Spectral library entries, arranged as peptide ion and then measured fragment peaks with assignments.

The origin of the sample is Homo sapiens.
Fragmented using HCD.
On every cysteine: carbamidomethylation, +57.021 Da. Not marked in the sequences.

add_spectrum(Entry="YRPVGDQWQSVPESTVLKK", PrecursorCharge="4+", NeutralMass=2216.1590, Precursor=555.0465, msms={1087.630: (100, "y10"), 1002.476: (76, "b8"), 1000.603: (50, "y9"), 963.440: 52, 907.404: 53, 901.531: (857, "y8"), 816.395: (600, "b7"), 804.481: (81, "y7"), 789.415: 65, 788.405: (59, "a7"), 755.424: 63, 729.334: 132, 705.367: 99, 701.376: 84, 699.404: 77, 688.337: (549, "b6"), 675.439: (171, "y6"), 627.327: 77, 608.345: (74, "y11++"), 599.839: (317, "y11-NH3++"), 599.344: (270, "y11-H2O++"), 586.326: 54, 573.311: (127, "b5"), 544.317: (74, "y10++"), 516.291: (159, "b4"), 501.741: (146, "b8++"), 500.801: (52, "y9++"), 499.285: 462, 497.233: (50, "internal-PVGDQ"), 487.743: 98, 487.357: (52, "y4"), 479.229: 142, 470.224: 58, 451.270: (999, "y8++"), 442.262: (76, "y8-H2O++"), 408.702: (73, "b7++"), 402.233: 58, 388.288: (79, "y3"), 369.173: (82, "internal-PVGD"), 344.673: (81, "b6++"), 320.170: (206, "b2"), 315.142: (64, "internal-QW"), 303.144: (207, "b2-NH3"), 298.116: 107, 297.155: 95, 275.207: (54, "y2"), 244.651: 82, 227.102: (85, "internal-PE"), 216.096: (53, "internal-QS"), 209.102: 63, 207.112: 105, 199.107: (69, "internal-PE-CO"), 187.107: (56, "internal-SV"), 173.127: 112, 170.059: 75, 169.133: 57, 159.111: (152, "internal-SV-CO"), 159.091: (573, "W immonium"), 147.112: (85, "y1"), 136.075: (76, "Y immonium"), 132.080: 53, 130.065: 114, 129.102: (156, "y1-H2O"), 120.081: 166})
Est. probability: 0.99